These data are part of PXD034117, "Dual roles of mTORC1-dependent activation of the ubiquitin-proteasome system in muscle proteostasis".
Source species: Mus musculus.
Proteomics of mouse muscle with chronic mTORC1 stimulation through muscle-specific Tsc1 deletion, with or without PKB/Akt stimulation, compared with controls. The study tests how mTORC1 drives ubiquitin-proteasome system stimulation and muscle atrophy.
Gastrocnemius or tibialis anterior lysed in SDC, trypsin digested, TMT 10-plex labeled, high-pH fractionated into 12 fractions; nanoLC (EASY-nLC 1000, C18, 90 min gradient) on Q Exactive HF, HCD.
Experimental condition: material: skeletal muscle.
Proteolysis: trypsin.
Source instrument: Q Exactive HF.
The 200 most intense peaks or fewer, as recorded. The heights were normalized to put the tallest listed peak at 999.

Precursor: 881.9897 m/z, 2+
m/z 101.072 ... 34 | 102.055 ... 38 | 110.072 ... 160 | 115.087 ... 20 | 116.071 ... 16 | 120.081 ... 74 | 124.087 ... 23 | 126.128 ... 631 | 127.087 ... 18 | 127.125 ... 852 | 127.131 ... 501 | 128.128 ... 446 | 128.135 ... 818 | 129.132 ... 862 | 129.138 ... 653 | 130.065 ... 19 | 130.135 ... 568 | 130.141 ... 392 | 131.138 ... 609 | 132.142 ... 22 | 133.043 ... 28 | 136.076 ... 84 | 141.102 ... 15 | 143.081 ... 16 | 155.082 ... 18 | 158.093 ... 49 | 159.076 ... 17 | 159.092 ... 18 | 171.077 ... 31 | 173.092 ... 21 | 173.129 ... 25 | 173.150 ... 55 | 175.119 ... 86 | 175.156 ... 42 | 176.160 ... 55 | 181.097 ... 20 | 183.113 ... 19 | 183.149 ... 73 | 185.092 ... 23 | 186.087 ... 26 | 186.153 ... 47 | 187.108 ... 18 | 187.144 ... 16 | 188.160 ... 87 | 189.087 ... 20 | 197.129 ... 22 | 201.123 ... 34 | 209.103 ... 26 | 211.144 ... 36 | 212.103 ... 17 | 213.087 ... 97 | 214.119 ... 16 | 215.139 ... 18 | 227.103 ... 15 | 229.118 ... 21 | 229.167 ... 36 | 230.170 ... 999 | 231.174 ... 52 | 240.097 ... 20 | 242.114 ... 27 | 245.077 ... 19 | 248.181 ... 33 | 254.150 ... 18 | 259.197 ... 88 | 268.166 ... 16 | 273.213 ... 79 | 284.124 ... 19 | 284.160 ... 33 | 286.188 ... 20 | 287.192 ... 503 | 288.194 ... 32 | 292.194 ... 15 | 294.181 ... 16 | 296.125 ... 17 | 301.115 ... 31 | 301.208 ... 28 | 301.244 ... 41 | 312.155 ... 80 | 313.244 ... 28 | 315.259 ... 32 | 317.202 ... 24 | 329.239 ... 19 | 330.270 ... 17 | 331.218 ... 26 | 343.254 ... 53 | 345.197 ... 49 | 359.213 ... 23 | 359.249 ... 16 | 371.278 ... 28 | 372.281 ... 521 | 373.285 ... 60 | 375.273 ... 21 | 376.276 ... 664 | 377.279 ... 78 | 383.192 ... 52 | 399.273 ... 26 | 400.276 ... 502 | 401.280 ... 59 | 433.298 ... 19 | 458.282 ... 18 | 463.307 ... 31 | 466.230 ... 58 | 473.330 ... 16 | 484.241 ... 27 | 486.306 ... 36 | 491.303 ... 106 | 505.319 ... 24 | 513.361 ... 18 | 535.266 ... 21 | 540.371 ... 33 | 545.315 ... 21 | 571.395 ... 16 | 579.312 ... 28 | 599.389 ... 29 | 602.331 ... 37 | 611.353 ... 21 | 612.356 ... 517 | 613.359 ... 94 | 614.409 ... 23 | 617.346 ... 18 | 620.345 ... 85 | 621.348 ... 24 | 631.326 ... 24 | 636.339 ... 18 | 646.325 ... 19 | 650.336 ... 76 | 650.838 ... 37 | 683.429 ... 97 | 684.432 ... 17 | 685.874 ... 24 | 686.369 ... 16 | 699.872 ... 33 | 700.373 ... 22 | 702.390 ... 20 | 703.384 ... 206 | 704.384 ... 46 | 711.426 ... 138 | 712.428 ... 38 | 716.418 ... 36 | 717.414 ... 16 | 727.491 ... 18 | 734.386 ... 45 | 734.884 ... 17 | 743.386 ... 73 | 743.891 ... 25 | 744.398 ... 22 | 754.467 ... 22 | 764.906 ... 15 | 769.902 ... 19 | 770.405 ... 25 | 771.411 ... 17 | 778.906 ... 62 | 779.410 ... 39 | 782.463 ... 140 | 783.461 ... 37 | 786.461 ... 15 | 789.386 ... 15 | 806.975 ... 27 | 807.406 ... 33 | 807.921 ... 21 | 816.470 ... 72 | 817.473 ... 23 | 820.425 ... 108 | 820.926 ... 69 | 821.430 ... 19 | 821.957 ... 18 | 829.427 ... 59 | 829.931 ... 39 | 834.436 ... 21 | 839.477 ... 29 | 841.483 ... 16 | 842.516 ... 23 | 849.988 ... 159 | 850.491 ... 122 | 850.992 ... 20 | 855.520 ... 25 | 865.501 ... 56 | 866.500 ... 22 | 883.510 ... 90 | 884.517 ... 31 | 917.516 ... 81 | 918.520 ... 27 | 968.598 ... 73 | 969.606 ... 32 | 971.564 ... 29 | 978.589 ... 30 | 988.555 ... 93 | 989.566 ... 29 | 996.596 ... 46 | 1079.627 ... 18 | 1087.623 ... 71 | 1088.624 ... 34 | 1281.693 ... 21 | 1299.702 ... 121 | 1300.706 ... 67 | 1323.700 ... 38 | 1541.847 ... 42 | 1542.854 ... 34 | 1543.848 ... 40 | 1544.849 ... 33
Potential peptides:
* (tmt)-GLPDVATIM(ox)EDK(tmt) [99%]
PTMs: a TMT 6/10/11-plex tag on the N-terminus, oxidation on M9 and a TMT 6/10/11-plex tag on K12
Theoretical neutral mass: 1761.9588 Da
Mass error: +3.4 ppm
Intensity explained: 75%
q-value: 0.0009
From protein: Myomesin-3 (Myom3, A2ABU4)
Position in protein: 1341-1352
Species: Mus musculus
Measured neutral mass: 1761.965 Da
Matched peaks:
mz,ion
376.276,y1
491.303,y2
620.345,y3
287.192,b1
400.276,b2
612.356,b4
711.426,b5
782.463,b6
996.596,b8
359.249,y1-NH3
602.331,y3-H2O
703.384,y4-CH4SO
816.470,y5-CH4SO
917.516,y6-CH4SO
988.555,y7-CH4SO
1087.623,y8-CH4SO
1299.702,y10-CH4SO
865.501,b7-H2O
978.589,b8-H2O
1079.627,b9-CH4SO
1323.700,b11-CH4SO
259.197,a1
372.281,a2
683.429,a5
754.467,a6
968.598,a8
849.988,parent-CH4SO++
312.155,internal PDV
383.192,internal PDVA
484.241,internal PDVAT
102.055,Imm-E
230.170,whole tag
126.128,tag reporter
127.125,tag reporter
127.131,tag reporter
128.128,tag reporter
128.135,tag reporter
129.132,tag reporter
129.138,tag reporter
130.135,tag reporter
130.141,tag reporter
131.138,tag reporter
132.142,tag reporter isotope
231.174,whole tag isotope
288.194,b1 isotope
373.285,a2 isotope
377.279,y1 isotope
401.280,b2 isotope
613.359,b4 isotope
621.348,y3 isotope
684.432,a5 isotope
704.384,y4-CH4SO isotope
712.428,b5 isotope
783.461,b6 isotope
817.473,y5-CH4SO isotope
850.491,parent-CH4SO++ isotope
850.992,parent-CH4SO++ 2nd isotope
866.500,b7-H2O isotope
918.520,y6-CH4SO isotope
969.606,a8 isotope
989.566,y7-CH4SO isotope
1088.624,y8-CH4SO isotope
1300.706,y10-CH4SO isotope